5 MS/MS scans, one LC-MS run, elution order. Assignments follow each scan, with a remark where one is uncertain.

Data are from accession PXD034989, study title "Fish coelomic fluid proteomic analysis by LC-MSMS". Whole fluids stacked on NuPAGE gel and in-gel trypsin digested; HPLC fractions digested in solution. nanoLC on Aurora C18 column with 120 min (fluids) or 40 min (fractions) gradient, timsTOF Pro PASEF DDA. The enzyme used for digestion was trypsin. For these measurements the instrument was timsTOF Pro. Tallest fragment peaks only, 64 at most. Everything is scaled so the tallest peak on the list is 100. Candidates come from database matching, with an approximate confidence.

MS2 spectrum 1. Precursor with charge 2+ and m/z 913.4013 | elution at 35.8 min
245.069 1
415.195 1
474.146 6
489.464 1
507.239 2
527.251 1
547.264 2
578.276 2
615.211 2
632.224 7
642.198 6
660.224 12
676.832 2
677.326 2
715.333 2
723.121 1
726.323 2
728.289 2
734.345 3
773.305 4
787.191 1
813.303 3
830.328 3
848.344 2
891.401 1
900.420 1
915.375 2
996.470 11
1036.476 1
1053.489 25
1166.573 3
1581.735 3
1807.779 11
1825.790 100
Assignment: DENDWIGPPSHADGSTK 99%
Formula: C77H112N22O30
Precursor mass error: -1.9 ppm
Bonds covered: 9 of 16
Stretches of unproven order: D1-E2, P8-S10, D13-K17
Annotated peaks: y5 (507.239) | y6 (578.276) | y7 (715.333) | y10 (996.470) | y11 (1053.489) | y11++ (527.251) | y12 (1166.573) | y13++ (676.832) | y14++ (734.345) | y15 (1581.735) | b4 (474.146) | b5 (660.224) | b6 (773.305) | b7 (830.328) | y11-NH3 (1036.476) | b7-NH3 (813.303) | precursor (1825.790) | internal DWI (415.195)

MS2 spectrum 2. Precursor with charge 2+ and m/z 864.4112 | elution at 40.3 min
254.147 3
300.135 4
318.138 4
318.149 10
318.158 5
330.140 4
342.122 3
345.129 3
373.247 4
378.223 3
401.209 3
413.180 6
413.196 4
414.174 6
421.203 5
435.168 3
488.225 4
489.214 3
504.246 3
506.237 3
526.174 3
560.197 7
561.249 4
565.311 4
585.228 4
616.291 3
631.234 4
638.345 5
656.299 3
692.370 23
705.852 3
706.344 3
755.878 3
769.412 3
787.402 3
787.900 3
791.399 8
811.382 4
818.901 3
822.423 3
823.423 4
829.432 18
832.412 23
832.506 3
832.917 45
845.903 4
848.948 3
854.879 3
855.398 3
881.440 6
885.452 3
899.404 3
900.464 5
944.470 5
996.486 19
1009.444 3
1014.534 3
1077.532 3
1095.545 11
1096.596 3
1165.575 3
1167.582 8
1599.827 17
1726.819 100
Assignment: M[Oxidation]AVSYM[Oxidation]LAHPYGVTR 90%
Formula: C76H118N20O22S2
Precursor mass error: -5.4 ppm
Bonds covered: 4 of 14
Stretches of unproven order: M1-V3, S4-L7, P10-R15
Annotated peaks: y6 (692.370) | y7 (829.432) | y8 (900.464) | y12++ (705.852) | b3 (318.149) | b8 (899.404) | y10-CH4SO (1096.596) | b3-H2O (300.135) | b5-CH4SO (504.246) | precursor-H2O++ (855.398)

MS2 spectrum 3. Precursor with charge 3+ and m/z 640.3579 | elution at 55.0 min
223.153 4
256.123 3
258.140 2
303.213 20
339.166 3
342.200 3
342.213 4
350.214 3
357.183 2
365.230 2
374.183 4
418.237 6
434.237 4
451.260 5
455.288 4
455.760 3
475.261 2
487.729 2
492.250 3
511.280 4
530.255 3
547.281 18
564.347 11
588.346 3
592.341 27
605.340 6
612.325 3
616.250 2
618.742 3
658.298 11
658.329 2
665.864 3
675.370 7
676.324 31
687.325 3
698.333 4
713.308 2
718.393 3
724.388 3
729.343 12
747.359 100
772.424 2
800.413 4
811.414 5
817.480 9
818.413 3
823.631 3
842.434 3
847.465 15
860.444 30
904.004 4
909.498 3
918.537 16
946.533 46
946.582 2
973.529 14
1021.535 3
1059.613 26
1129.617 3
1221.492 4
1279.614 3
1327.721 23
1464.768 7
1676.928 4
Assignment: LEVLHPTGVLLAEEDKR 99%
Formula: C85H143N23O27
Precursor mass error: -0.3 ppm
Bonds covered: 13 of 16
Stretches of unproven order: L1-E2, P6-T7, K16-R17
Annotated peaks: y2 (303.213) | y3 (418.237) | y4 (547.281) | y5 (676.324) | y6 (747.359) | y6++ (374.183) | y7 (860.444) | y8 (973.529) | y10 (1129.617) | y12 (1327.721) | y13 (1464.768) | y15 (1676.928) | b3 (342.200) | b4 (455.288) | b5 (592.341) | b8 (847.465) | b9 (946.533) | b10 (1059.613) | y4-NH3 (530.255) | y6-H2O (729.343) | y7-H2O (842.434) | b7-H2O (772.424) | a5 (564.347) | a9 (918.537)

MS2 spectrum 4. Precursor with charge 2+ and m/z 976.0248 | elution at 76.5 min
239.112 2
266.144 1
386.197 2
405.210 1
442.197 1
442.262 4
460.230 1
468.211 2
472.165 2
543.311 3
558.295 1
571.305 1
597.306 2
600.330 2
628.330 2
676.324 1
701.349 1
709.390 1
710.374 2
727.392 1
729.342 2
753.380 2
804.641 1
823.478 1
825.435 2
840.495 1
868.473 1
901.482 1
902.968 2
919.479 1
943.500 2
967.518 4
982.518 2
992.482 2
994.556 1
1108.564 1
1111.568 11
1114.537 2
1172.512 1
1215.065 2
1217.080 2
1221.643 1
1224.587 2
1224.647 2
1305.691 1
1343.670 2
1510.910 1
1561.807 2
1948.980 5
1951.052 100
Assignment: LSQIEGVIENFYSVKPK 99%
Formula: C90H143N21O27
Precursor mass error: -5.7 ppm
Bonds covered: 9 of 16
Stretches of unproven order: S2-I4, F11-P16
Annotated peaks: y7 (868.473) | y8 (982.518) | y9 (1111.568) | y10 (1224.647) | y16++ (919.479) | b4 (442.262) | b5 (571.305) | b6 (628.330) | b7 (727.392) | b16++ (902.968) | y11-H2O (1305.691) | b7-H2O (709.390) | b7-NH3 (710.374) | a5 (543.311) | a6 (600.330) | precursor-NH3++ (967.518)

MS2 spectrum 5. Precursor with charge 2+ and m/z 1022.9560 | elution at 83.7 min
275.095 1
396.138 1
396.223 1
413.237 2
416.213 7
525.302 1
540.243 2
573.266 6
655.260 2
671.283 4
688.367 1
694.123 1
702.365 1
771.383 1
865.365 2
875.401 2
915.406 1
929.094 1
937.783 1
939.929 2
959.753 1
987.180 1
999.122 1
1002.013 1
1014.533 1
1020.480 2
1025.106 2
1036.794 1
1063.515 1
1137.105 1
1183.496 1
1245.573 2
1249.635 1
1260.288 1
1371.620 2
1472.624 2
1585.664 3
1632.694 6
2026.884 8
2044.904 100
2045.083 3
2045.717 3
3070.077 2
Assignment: TPTIC[Carbamidomethyl]PLFC[Carbamidomethyl]DFYNPDGK 60%
Annotated peaks: y4 (416.213) | y12 (1472.624) | y13 (1632.694) | b4 (413.237) | b5 (573.266) | y15-NH3++ (915.406) | precursor (2044.904)